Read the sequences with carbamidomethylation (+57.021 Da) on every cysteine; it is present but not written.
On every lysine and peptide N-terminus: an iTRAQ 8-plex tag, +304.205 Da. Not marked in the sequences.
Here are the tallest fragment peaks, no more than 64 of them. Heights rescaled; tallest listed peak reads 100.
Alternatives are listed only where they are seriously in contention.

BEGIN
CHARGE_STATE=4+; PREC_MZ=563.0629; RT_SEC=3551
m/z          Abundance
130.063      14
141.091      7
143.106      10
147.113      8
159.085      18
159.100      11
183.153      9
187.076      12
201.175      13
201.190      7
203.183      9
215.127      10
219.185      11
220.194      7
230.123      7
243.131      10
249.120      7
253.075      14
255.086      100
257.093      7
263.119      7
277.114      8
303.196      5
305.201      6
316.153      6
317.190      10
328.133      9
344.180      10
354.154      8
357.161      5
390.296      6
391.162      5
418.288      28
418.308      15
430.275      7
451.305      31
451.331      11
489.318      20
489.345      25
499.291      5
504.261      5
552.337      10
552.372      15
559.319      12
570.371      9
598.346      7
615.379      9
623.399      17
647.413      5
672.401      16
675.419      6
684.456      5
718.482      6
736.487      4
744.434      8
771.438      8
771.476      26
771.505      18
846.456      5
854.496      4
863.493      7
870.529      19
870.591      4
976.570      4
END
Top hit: LAWSTLFENFLATK
Match probability: 99%
Calculated mass: 2248.2717 Da | Protein's organism: Arachis hypogaea | Observed mass: 2248.222 Da
Labelled peaks: 303.196 y3-H2O++ | 390.296 a1 | 391.162 FEN internal | 418.288 b1 | 451.331 y1 | 489.345 b2 | 499.291 y6++ | 552.372 y2 | 623.399 y3 | 647.413 a3 | 675.419 b3 | 718.482 y4-H2O | 736.487 y4 | 744.434 y10++ | 863.493 b5 | 976.570 b6

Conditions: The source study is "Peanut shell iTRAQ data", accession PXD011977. Species sampled: Arachis hypogaea. Recorded for this sample: run type: fraction series; material: shell; extract: high-pH reversed-phase peptide fraction; itraq channels: mixed treatment conditions. Digestion was done with trypsin. These spectra were measured on TripleTOF 5600.